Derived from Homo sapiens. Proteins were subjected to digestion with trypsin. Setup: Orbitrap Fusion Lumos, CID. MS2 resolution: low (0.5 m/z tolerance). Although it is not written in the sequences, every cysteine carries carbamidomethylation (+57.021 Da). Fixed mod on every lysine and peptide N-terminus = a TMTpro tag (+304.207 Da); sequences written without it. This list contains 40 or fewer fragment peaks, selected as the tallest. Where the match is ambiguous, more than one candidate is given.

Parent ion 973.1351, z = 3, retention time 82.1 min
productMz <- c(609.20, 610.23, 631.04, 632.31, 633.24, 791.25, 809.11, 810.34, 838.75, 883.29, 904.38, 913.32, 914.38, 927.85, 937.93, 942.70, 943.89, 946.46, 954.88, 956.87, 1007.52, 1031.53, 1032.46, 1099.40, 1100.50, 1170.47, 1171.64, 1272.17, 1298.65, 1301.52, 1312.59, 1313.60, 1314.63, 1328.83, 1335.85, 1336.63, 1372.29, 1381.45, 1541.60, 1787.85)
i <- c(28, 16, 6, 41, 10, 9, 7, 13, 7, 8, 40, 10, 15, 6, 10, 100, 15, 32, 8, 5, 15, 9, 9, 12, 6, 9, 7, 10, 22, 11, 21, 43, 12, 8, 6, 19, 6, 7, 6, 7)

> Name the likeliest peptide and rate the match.
YYCLPGGWGNFGAASEEELHLSR [near certain, 99%]

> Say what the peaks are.
883.29 (y7), 1099.40 (y9), 1170.47 (y10), 1298.65 (y12), 809.11 (y15^2+), 1007.52 (y19^2+), 791.25 (b3), 904.38 (b4), 1301.52 (b8), 810.34 (b11^2+), 838.75 (b12^2+), 1272.17 (b20^2+), 1328.83 (b21^2+), 1372.29 (b22^2+), 1541.60 (y14-H2O), 1100.50 (y9 M+1), 1171.64 (y10 M+1)